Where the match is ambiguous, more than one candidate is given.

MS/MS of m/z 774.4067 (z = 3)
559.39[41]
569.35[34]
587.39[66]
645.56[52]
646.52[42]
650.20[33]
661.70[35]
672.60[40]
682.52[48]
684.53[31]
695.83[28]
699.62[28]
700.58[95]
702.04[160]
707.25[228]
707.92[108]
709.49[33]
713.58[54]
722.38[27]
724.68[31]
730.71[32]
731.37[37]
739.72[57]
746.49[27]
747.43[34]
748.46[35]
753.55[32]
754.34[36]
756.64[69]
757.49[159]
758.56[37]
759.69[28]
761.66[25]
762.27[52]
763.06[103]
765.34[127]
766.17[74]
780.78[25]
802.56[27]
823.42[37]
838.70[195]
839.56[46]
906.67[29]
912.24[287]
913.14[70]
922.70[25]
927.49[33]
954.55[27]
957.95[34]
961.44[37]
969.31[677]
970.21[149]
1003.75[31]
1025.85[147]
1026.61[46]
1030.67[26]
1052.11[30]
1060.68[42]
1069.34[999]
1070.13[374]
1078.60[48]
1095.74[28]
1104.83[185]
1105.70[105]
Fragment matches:
- 757.49: y6
- 758.56: y6 iso1
- 838.70: y14++
- 912.24: y15++
- 927.49: y8
- 969.31: y16++
- 1025.85: y17++
- 1069.34: y18++
- 1104.83: y19++
Proposed peptide: IASINFDYVEIEGLPDELRK [99%]
Elemental formula: C105H165N25O34 | Error: +1.4 ppm | Share of listed intensity explained: 46% | Cleavages seen: 8 of 19 | Order taken from the database: D7-E12, G13-L14, P15-K20

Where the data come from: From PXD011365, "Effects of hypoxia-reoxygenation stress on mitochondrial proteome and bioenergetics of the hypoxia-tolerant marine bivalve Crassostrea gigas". Organism(s): Magallana gigas. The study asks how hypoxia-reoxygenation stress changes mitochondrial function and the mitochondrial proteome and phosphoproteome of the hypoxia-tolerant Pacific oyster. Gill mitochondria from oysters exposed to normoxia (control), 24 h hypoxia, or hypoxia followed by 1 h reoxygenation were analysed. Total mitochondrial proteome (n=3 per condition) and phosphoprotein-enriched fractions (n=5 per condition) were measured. Sample details: material: gill mitochondria; extract: phosphoprotein-enriched mitochondrial proteins. Protease used: trypsin. Fragments were measured at unit resolution, so match them within 0.5 m/z.